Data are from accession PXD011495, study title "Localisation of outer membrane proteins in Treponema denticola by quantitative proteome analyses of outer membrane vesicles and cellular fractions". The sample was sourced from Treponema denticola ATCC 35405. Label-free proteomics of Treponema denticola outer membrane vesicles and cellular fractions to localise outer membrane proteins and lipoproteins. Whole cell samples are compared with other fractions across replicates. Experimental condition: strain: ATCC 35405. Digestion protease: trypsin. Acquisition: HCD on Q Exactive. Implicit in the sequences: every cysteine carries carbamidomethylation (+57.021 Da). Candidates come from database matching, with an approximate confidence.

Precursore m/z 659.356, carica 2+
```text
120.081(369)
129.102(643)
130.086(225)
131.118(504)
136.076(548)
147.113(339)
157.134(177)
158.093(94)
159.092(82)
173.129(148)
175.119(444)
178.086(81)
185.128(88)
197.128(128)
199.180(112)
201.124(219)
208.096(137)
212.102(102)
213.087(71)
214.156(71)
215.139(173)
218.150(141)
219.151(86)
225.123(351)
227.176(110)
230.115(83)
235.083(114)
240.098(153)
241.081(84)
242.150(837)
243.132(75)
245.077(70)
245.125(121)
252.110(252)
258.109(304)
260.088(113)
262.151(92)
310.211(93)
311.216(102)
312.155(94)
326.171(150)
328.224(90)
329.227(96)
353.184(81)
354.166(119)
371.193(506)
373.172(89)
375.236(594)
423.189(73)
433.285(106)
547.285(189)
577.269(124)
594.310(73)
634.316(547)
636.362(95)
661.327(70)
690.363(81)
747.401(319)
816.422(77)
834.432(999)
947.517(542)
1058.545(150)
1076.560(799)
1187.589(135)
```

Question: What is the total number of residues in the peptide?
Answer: Residue count: 12.

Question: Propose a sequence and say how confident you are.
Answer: IQEISISGDISR
Est. probability: 99%

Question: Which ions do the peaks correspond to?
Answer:
158.093  y1-NH3
173.129  internal IS-CO
175.119  y1
201.124  internal IS
214.156  a2
215.139  internal EI-CO
225.123  b2-NH3
230.115  internal QE-CO
240.098  internal QE-H2O
242.150  b2
243.132  internal EI
245.125  y2-NH3
258.109  internal QE
260.088  internal SGD
262.151  y2
353.184  b3-H2O
354.166  b3-NH3
371.193  b3
373.172  internal ISGD
375.236  y3
547.285  y5
634.316  y6
747.401  y7
816.422  y8-H2O
834.432  y8
947.517  y9
1058.545  y10-H2O
1076.560  y10
1187.589  y11-NH3

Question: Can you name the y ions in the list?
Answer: y1, y2, y3, y5, y6, y7, y8, y9 and y10.

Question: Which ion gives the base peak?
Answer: Assignment for m/z 834.432: y8, i.e. the last 8 residues (SISGDISR), charge 1+.

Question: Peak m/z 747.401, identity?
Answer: Peak at m/z 747.401, assigned y7: the last 7 residues (ISGDISR), charge 1+.

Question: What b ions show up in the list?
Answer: b2 and b3.